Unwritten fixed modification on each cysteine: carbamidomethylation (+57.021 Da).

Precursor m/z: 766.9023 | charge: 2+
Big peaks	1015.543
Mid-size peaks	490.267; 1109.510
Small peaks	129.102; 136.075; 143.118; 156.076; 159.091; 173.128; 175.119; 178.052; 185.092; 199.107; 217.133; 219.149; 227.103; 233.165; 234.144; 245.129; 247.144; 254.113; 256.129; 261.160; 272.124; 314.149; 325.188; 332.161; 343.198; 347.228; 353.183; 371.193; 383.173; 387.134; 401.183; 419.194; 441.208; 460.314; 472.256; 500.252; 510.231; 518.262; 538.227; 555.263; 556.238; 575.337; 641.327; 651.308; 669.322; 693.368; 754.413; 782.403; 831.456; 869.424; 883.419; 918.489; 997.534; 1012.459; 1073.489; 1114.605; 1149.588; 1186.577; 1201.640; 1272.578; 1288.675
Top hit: FPSSVPSGAQDLISK (near certain, 99%)
Modified residues: none; Formula: C68H109N17O23; Mass error: +1.2 ppm; Share of listed intensity explained: 63%; Source protein: Aurora kinase B (Aurkb, O70126); Protein positions: 297-311
Assigned peaks: y10 = 1015.543; a5 = 490.267; y13 = 1288.675; b5-H2O = 500.252; b4-H2O = 401.183; b5 = 518.262; internal PSGAQD = 556.238; a2 = 217.133; y2 = 234.144; b2 = 245.129; internal PSSV = 371.193; b11 = 1073.489; b4 = 419.194; y12 = 1201.640; internal PSS-H2O = 254.113; y8 = 831.456; y9 = 918.489; y11 = 1114.605; y14++ = 693.368; internal PSS = 272.124; y10-H2O = 997.534; b3 = 332.161; internal PS = 185.092; internal PSGAQ = 441.208; y4 = 460.314; b12 = 1186.577; y5 = 575.337; y1-H2O = 129.102; b3-H2O = 314.149; y3 = 347.228

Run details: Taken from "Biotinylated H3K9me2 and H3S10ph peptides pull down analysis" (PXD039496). The analysed material came from Mus musculus. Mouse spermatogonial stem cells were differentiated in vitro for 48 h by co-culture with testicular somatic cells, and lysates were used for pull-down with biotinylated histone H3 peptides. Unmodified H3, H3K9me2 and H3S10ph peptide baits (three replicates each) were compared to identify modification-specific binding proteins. Conditions of this sample: strain: EGFP-SSC cell line; material: spermatogonial stem cell lysate; time: 48 h differentiation co-culture; extract: biotin-streptavidin peptide pull-down, on-bead digest. For digestion, trypsin was used. Mass spectrometer: Orbitrap Fusion Lumos. Note that fragments of known charge are reported as if singly charged.